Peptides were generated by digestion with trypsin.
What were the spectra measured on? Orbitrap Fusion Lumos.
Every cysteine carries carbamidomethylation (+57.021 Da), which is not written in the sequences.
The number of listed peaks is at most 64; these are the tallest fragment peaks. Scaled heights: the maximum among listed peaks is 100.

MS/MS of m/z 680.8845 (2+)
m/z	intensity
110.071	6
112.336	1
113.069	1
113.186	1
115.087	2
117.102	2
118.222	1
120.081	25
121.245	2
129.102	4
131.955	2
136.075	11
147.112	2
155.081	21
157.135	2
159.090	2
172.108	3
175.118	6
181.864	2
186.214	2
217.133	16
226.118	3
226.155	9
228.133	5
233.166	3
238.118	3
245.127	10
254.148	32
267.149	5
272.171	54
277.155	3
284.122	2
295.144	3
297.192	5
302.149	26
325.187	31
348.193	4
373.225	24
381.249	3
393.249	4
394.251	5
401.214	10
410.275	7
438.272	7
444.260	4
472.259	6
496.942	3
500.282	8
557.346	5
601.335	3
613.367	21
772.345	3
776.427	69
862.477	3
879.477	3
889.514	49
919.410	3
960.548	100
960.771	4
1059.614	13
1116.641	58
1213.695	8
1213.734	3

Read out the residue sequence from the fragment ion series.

Precursor m/z = 680.8845, charge = 2+, neutral mass = 1359.754 Da.

The y series goes from the C-terminus, and its starting value is water plus a proton (19.018):
y1 175.118: +156.100 = R
y2 272.171: +97.053 = P
y4 500.282: +228.111 = a gap that could be D + L/I, or E + V, or M + P
y5 613.367: +113.085 = L/I
y6 776.427: +163.060 = Y
y7 889.514: +113.087 = L/I
y9 1059.614: +170.100 = a gap that could be A + V, or G + L/I
y10 1116.641: +57.027 = G
y11 1213.695: +97.054 = P
Step from the last y ion to MH+: 147.07 = F

From a start of one proton (1.007), the b ions read from the N-terminal end:
b2 245.127: +244.120 = a gap that could be F + P, or L/I + M
b3 302.149: +57.022 = G
b4 401.214: +99.065 = V
b5 472.259: +71.045 = A
b(n) 960.548: +488.289 = residues left unassigned
Delta mass, final b ion to full peptide (MH+ minus water): 382.20 = residues left unassigned

Between the cleavages of b 960.548 and y 500.282, by the precursor mass: 99.06 = V
Between the cleavages of b 960.548 and y 272.171, by the precursor mass: 129.05 = E

The match is FPGVAIYLVEPR (calculated mass 1359.755 Da). The ladders do not distinguish L from I.

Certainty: secure, 99%
Explained peaks: 120.08 (imm. F), 136.08 (imm. Y), 155.08 (internal PG), 175.12 (y1), 217.13 (a2), 228.13 (internal GVA), 245.13 (b2), 254.15 (internal PGV), 272.17 (y2), 277.16 (internal IY), 302.15 (b3), 325.19 (internal PGVA), 348.19 (internal AIY), 373.23 (a4), 401.21 (b4), 438.27 (internal PGVAI), 444.26 (a5), 472.26 (b5), 500.28 (y4), 601.34 (internal PGVAIY), 613.37 (y5), 776.43 (y6), 889.51 (y7), 960.55 (b9), 1059.61 (y9), 1116.64 (y10), 1213.70 (y11)